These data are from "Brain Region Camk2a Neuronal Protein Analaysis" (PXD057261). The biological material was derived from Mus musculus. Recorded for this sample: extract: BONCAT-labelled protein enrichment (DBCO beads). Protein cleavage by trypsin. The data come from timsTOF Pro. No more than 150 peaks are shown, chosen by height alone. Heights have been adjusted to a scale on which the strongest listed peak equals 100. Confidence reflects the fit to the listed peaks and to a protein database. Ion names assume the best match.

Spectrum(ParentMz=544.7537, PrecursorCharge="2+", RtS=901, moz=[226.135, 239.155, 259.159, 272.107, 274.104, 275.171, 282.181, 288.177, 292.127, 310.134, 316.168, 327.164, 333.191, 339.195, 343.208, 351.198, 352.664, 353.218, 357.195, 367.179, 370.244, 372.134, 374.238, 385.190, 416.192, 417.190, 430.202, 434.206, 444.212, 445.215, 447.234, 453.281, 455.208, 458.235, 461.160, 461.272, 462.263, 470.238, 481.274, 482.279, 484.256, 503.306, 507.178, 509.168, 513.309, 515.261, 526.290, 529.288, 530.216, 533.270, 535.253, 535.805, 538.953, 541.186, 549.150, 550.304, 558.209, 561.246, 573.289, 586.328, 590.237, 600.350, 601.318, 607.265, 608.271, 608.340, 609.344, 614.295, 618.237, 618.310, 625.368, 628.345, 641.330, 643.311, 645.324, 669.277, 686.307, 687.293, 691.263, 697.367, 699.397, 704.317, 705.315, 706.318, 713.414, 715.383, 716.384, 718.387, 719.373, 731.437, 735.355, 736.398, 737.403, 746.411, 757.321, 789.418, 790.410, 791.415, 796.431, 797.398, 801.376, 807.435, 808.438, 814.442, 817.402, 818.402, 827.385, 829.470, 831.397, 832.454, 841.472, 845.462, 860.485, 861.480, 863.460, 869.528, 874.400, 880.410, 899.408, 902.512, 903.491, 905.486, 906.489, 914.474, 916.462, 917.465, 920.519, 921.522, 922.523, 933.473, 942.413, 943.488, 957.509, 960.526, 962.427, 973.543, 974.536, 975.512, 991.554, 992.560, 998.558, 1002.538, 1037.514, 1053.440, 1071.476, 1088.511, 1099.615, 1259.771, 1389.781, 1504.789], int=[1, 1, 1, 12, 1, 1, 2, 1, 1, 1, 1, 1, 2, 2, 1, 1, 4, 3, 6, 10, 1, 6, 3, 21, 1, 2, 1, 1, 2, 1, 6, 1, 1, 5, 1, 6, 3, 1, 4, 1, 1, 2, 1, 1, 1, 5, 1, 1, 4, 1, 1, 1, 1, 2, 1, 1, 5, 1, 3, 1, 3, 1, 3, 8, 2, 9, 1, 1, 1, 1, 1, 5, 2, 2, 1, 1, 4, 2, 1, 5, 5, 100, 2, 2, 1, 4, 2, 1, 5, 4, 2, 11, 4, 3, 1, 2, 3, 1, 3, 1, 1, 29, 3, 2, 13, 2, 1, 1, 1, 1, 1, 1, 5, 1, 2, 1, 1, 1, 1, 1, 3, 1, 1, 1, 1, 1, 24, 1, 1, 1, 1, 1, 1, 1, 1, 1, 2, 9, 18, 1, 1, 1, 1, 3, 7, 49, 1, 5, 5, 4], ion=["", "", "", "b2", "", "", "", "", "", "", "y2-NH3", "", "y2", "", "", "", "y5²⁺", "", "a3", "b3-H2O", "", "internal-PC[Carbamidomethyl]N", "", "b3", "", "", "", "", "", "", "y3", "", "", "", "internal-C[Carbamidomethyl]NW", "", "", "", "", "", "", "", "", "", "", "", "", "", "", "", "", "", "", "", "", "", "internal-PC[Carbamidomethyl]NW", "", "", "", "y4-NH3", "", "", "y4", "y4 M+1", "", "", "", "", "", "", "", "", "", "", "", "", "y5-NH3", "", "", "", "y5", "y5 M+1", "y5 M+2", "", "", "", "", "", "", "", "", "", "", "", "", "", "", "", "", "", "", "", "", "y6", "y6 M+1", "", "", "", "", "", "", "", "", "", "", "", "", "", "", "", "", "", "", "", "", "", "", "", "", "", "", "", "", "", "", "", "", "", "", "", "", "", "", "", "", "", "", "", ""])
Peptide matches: {"C[Pyro-carbamidomethyl]KIPC[Carbamidomethyl]NWK": "fair, 75%", "something else": "speculative, 25%"}
Neutral mass: 1087.493 Da